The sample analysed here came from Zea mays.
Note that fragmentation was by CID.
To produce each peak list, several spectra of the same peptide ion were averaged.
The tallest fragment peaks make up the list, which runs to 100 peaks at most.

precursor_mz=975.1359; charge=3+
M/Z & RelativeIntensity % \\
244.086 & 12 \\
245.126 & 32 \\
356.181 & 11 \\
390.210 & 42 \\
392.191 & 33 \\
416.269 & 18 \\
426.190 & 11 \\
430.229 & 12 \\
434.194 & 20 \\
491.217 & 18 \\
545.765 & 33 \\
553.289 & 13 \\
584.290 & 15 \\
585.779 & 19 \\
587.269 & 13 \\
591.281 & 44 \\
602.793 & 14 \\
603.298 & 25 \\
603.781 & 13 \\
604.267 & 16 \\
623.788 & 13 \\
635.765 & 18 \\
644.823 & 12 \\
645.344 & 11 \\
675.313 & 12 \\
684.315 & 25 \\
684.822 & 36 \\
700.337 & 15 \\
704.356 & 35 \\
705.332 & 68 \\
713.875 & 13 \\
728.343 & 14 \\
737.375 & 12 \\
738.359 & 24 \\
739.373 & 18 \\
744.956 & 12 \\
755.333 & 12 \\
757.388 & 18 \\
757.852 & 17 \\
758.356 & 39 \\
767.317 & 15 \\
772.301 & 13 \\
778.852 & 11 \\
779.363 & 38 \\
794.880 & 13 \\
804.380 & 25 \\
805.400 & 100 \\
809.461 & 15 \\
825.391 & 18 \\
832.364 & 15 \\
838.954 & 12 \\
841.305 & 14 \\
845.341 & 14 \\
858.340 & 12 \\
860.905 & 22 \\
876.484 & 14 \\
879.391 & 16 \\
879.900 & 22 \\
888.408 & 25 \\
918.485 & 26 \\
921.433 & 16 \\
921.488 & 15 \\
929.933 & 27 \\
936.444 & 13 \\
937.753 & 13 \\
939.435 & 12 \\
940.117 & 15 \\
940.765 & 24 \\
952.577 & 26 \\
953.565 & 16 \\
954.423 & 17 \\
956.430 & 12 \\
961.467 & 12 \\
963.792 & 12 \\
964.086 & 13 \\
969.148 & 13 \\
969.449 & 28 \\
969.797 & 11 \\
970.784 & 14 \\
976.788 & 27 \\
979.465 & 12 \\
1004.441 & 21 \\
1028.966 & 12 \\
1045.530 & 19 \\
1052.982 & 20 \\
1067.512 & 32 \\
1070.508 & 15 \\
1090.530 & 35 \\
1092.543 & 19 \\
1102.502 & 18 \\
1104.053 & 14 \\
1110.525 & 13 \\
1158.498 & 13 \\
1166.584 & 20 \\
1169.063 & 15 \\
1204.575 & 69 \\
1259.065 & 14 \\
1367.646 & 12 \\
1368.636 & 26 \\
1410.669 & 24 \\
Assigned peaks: {"390.21": "y4", "704.36": "y7", "805.40": "y8", "918.49": "y9", "1090.53": "y11", "545.77": "y11 2+", "1204.58": "y12", "602.79": "y12 2+", "1367.65": "y13", "684.32": "y13 2+", "757.85": "y14 2+", "879.39": "y16 2+", "245.13": "b2", "392.19": "b3", "591.28": "b5", "738.36": "b6", "825.39": "b7", "954.42": "b8", "1067.51": "b9", "1166.58": "b10", "675.31": "y13-H2O 2+", "1158.50": "y21-NH3 2+", "936.44": "b8-H2O", "969.15": "precursor-H2O 3+", "969.45": "precursor-NH3 3+", "434.19": "int(AQFS)", "684.82": "y13 2+ M+1", "739.37": "b6 M+1", "879.90": "y16 2+ M+1", "969.80": "precursor-NH3 3+ M+1"}
Rank 1: LMFAQFSELVNEFYNN[+0.9840]GLTSNLAGSR
Est. probability: 0.98
Other possibilities: none
PTMs: deamidation on N16; Intensity explained: 41%; Cleavages seen: 16 of 25; Source protein: Phenylalanine/tyrosine ammonia-lyase (PAL1, Q8VXG7); Location: 409-434; Protein's organism: Zea mays